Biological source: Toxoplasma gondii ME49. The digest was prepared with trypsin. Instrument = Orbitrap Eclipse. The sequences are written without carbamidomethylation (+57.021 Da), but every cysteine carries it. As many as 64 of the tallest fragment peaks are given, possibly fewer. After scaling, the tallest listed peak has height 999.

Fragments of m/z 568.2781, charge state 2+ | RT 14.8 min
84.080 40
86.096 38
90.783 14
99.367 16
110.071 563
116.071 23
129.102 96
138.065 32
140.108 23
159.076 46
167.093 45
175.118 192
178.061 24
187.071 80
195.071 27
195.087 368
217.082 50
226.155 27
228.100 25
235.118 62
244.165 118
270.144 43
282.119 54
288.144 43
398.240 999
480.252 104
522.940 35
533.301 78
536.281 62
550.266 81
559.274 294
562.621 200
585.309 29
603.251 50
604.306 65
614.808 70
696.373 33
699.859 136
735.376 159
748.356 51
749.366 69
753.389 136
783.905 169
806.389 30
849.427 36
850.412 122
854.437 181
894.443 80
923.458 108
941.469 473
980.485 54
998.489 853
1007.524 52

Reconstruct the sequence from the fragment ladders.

The 2+ precursor at m/z 568.2781 corresponds to a neutral mass of 1134.542 Da.

y series read C-terminus first; origin at water plus a proton (19.018):
y1 175.118: +156.100 = R
y? 533.301: +358.183 = a gap (residues unknown)
y? 696.373: +163.072 = Y
y? 753.389: +57.016 = G
y? 854.437: +101.048 = T
y? 941.469: +87.032 = S
y? 998.489: +57.020 = G
Gap between the last y ion and the whole peptide (MH+): 137.06 = H

With a proton (1.007) as the starting point, the b ladder from the N-terminus reads:
b2 195.087: +194.080 = a mass that would fit G + H
b3 282.119: +87.032 = S
b? 603.251: +321.132 = a gap (residues unknown)

Reading, N- to C-terminus: HGSTGY[358.183 Da]R (unresolved stretches are given as masses).

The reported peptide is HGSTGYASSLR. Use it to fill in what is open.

358.183: ASSL, 358.185 by calculation
Total: 1134.542 Da calculated, 1134.542 Da from the precursor.

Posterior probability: 99%
Identified fragments: 998.489 (y10), 110.071 (immonium H), 941.469 (y9), 195.087 (b2), 559.274 (p-18(2+)), 175.118 (y1), 854.437 (y8), 735.376 (y7-18), 753.389 (y7), 923.458 (y9-18), 533.301 (y5), 980.485 (y10-18), 282.119 (b3), 603.251 (b6), 159.076 (internal TG), 167.093 (a2), 86.096 (immonium L/I), 696.373 (y6)